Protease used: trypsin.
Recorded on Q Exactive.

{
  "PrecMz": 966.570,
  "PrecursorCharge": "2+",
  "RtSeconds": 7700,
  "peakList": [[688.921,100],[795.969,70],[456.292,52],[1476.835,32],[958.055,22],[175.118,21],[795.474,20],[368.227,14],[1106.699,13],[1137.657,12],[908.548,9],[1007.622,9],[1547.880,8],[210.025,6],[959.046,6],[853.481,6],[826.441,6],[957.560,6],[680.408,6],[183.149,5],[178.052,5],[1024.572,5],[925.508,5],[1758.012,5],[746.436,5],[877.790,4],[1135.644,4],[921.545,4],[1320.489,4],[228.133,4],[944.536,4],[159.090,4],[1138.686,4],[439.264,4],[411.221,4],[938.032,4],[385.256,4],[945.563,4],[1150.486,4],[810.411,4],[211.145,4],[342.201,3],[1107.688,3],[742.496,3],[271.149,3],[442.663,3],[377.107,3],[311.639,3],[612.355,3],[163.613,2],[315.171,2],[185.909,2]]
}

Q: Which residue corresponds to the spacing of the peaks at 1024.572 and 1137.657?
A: The residue matching the gap of 113.085 is leucine or isoleucine (L/I), residue mass 113.084.

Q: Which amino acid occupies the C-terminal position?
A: Arginine (R).

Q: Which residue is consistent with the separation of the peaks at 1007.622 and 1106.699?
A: A residue mass of 99.068, that of valine (V), matches the observed gap of 99.077.

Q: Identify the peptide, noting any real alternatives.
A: LLDVDNRVVLPIEAPIR
Probability correct: 99%

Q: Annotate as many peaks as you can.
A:
y1	175.118
y3	385.256
y4	456.292
y7	795.474
y8	908.548
y9	1007.622
y10	1106.699
y12²⁺	688.921
y13²⁺	746.436
y14²⁺	795.969
y15²⁺	853.481
b3	342.201
b7	826.441
b8	925.508
b9	1024.572
b10	1137.657
b13	1476.835
b14	1547.880
b16	1758.012
y3-NH3	368.227
y4-NH3	439.264
y6-H2O	680.408
precursor-H2O²⁺	957.560
precursor-NH3²⁺	958.055
internal LP-CO	183.149
internal LP	211.145
internal NR	271.149
internal PIEA	411.221

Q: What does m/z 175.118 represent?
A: m/z 175.118 is due to y1, that is, the last residue (R), charge 1+.

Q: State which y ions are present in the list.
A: y1, y3, y4, y7, y8, y9, y10, y12, y13, y14 and y15.

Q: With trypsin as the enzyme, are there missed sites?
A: 1 altogether: after R7.

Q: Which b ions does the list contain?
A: b3, b7, b8, b9, b10, b13, b14 and b16.